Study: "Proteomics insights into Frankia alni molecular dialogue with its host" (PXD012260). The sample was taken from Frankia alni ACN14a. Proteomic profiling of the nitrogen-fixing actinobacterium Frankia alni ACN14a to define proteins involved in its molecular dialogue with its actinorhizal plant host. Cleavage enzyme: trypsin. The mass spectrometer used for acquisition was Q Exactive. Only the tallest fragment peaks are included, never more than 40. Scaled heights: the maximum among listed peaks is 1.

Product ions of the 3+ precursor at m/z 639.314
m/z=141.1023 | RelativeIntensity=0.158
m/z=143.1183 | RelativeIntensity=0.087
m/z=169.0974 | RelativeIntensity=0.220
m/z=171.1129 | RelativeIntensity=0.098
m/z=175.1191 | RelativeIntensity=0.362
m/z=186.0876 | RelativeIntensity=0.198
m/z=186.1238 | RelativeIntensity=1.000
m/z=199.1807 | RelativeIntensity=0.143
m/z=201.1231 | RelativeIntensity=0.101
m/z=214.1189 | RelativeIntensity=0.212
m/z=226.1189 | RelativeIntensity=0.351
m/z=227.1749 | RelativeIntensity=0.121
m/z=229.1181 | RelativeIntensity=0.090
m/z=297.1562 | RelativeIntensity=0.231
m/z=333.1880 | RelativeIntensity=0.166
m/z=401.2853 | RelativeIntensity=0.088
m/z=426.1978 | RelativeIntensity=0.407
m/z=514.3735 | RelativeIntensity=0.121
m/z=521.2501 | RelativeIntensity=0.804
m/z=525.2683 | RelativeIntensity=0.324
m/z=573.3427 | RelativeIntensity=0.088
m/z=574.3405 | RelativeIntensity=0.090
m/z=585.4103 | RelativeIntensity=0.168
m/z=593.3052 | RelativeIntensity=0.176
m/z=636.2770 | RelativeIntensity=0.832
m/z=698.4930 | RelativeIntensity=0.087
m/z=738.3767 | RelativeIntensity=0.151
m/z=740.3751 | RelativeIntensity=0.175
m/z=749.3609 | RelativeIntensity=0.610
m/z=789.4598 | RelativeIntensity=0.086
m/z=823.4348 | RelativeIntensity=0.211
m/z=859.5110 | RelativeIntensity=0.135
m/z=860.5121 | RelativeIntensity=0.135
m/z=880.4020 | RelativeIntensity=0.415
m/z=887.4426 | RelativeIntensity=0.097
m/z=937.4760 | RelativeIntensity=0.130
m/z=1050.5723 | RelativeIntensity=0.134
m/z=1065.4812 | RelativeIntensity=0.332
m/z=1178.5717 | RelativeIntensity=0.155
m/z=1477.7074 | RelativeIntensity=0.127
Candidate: NVPQAEVLGQMLDGMGTR, probability 99%
Molecular formula: C79H134N24O27S2
Matched intensity: 73%
Bonds covered: 10 of 17
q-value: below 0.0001
Stretches of unproven order: N1-V2, P3-Q4, A5-V7, G9-Q10, G14-M15, G16-T17
Fragment annotation:
m/z=141.1023 | RelativeIntensity=0.158 | label=?
m/z=143.1183 | RelativeIntensity=0.087 | label=int(LG-CO)
m/z=169.0974 | RelativeIntensity=0.220 | label=?
m/z=171.1129 | RelativeIntensity=0.098 | label=int(LG)
m/z=175.1191 | RelativeIntensity=0.362 | label=y1
m/z=186.0876 | RelativeIntensity=0.198 | label=int(GQ)
m/z=186.1238 | RelativeIntensity=1.000 | label=a2
m/z=199.1807 | RelativeIntensity=0.143 | label=?
m/z=201.1231 | RelativeIntensity=0.101 | label=int(EV-CO)
m/z=214.1189 | RelativeIntensity=0.212 | label=b2
m/z=226.1189 | RelativeIntensity=0.351 | label=int(PQ)
m/z=227.1749 | RelativeIntensity=0.121 | label=?
m/z=229.1181 | RelativeIntensity=0.090 | label=int(EV)
m/z=297.1562 | RelativeIntensity=0.231 | label=int(PQA)
m/z=333.1880 | RelativeIntensity=0.166 | label=y3
m/z=401.2853 | RelativeIntensity=0.088 | label=?
m/z=426.1978 | RelativeIntensity=0.407 | label=int(PQAE)
m/z=514.3735 | RelativeIntensity=0.121 | label=?
m/z=521.2501 | RelativeIntensity=0.804 | label=y5
m/z=525.2683 | RelativeIntensity=0.324 | label=int(PQAEV)
m/z=573.3427 | RelativeIntensity=0.088 | label=?
m/z=574.3405 | RelativeIntensity=0.090 | label=?
m/z=585.4103 | RelativeIntensity=0.168 | label=?
m/z=593.3052 | RelativeIntensity=0.176 | label=?
m/z=636.2770 | RelativeIntensity=0.832 | label=y6
m/z=698.4930 | RelativeIntensity=0.087 | label=?
m/z=738.3767 | RelativeIntensity=0.151 | label=b7
m/z=740.3751 | RelativeIntensity=0.175 | label=?
m/z=749.3609 | RelativeIntensity=0.610 | label=y7
m/z=789.4598 | RelativeIntensity=0.086 | label=?
m/z=823.4348 | RelativeIntensity=0.211 | label=?
m/z=859.5110 | RelativeIntensity=0.135 | label=?
m/z=860.5121 | RelativeIntensity=0.135 | label=?
m/z=880.4020 | RelativeIntensity=0.415 | label=y8
m/z=887.4426 | RelativeIntensity=0.097 | label=?
m/z=937.4760 | RelativeIntensity=0.130 | label=?
m/z=1050.5723 | RelativeIntensity=0.134 | label=?
m/z=1065.4812 | RelativeIntensity=0.332 | label=y10
m/z=1178.5717 | RelativeIntensity=0.155 | label=y11
m/z=1477.7074 | RelativeIntensity=0.127 | label=y14